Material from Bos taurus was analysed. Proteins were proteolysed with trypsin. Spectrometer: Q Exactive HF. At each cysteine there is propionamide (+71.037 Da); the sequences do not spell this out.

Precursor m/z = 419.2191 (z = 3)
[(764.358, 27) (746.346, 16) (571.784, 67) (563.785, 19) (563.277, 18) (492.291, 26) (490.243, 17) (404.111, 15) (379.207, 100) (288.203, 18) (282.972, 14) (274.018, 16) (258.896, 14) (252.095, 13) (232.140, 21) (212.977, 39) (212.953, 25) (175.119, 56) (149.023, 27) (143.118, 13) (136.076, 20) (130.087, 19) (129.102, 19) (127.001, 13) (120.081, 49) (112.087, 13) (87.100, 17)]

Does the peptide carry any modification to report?
None to report.

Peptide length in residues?
The peptide has 10 residues.

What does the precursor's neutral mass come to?
The calculation (m/z − 1.00728) × 3 returns 1254.635 Da.

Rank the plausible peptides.
IYRDDTLFGR 0.99

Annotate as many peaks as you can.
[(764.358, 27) [b6] (746.346, 16) [b6-H2O] (571.784, 67) [y9^2] (563.785, 19) [unknown] (563.277, 18) [y9-NH3^2] (492.291, 26) [y4] (490.243, 17) [unknown] (404.111, 15) [unknown] (379.207, 100) [y3] (288.203, 18) [unknown] (282.972, 14) [unknown] (274.018, 16) [unknown] (258.896, 14) [unknown] (252.095, 13) [unknown] (232.140, 21) [y2] (212.977, 39) [unknown] (212.953, 25) [unknown] (175.119, 56) [y1] (149.023, 27) [unknown] (143.118, 13) [unknown] (136.076, 20) [immonium Y] (130.087, 19) [unknown] (129.102, 19) [unknown] (127.001, 13) [unknown] (120.081, 49) [immonium F] (112.087, 13) [immonium R-NH3] (87.100, 17) [unknown]]

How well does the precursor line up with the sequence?
The theoretical m/z is 419.2192, which gives an error of -0.2 ppm.

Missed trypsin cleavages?
1 (after R3).

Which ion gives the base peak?
m/z 379.207 is assigned as y3, that is, the last 3 residues (FGR), charge 1+.

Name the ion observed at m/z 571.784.
Assignment for m/z 571.784: y9^2, i.e. the last 9 residues (YRDDTLFGR), charge 2+.